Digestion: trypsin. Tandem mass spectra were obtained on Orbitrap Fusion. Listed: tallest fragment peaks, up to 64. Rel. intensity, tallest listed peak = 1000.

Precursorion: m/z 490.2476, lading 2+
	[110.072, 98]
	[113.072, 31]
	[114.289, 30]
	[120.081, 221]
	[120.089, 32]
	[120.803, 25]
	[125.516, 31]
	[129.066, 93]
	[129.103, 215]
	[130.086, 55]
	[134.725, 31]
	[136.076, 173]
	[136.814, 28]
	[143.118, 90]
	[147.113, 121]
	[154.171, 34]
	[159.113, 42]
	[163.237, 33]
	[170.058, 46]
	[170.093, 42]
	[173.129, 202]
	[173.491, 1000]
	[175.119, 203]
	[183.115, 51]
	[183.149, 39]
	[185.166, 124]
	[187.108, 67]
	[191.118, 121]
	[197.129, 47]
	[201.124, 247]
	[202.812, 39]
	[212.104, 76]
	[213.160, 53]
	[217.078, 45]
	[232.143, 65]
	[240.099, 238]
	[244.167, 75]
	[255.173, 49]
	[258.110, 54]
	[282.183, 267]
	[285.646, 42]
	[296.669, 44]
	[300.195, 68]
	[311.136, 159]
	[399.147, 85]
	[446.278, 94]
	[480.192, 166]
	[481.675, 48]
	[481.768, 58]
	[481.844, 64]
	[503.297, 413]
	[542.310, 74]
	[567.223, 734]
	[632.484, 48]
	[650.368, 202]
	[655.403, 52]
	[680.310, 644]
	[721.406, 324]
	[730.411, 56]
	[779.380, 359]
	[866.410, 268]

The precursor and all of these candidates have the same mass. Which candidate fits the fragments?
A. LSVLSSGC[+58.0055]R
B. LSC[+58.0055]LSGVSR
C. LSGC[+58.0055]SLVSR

Option A: LSVLSSGC[+58.0055]R. In terms of matched b and y ions, the counts are 8 for A, 4 for B and 4 for C.

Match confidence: 0.99
Ions assigned:
- a2, 173.13
- y1, 175.12
- b2-H2O, 183.12
- b2, 201.12
- b3-H2O, 282.18
- b3, 300.20
- y4, 480.19
- y5, 567.22
- y6, 680.31
- y7, 779.38
- y8, 866.41